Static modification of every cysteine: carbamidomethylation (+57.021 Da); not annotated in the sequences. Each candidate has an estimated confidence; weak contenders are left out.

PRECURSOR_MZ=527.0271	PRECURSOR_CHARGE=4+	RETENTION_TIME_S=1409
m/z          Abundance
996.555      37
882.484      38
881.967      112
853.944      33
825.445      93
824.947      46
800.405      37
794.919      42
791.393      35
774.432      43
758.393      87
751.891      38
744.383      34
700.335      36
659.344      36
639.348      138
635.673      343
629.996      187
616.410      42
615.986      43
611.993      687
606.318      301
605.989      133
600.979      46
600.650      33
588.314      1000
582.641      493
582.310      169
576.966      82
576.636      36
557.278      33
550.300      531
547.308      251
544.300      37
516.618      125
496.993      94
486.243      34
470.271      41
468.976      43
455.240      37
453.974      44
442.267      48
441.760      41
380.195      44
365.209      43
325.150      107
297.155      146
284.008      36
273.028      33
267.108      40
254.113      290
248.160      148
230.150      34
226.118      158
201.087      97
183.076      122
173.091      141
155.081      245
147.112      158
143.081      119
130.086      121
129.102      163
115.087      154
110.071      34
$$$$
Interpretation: EAAANTNRPSPGGHERKLVT
Chance of being right: 0.99
Close rivals: nothing close
Formula: C87H145N31O30 | Theoretical neutral mass: 2104.0774 Da | Mass error: +0.9 ppm | Cleavages seen: 12 of 19 | Taxon: Homo sapiens
Annotated peaks:
110.071  H immonium
115.087  int AA-CO
143.081  int AA
155.081  int PG
173.091  a2
183.076  b2-H2O
201.087  b2
254.113  b3-H2O
267.108  int HE
325.150  b4-H2O
365.209  y10^3+
441.760  y7^2+
470.271  y8^2+
486.243  int NTNR
516.618  y14^3+
547.308  y10^2+
550.300  y15^3+
582.310  y11-NH3^2+
588.314  y16^3+
611.993  y17^3+
616.410  y5
635.673  y18^3+
639.348  y12^2+
659.344  y19^3+
824.947  y15^2+
881.967  y16^2+
996.555  y9

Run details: The sample originates from Homo sapiens. Fragmented by HCD.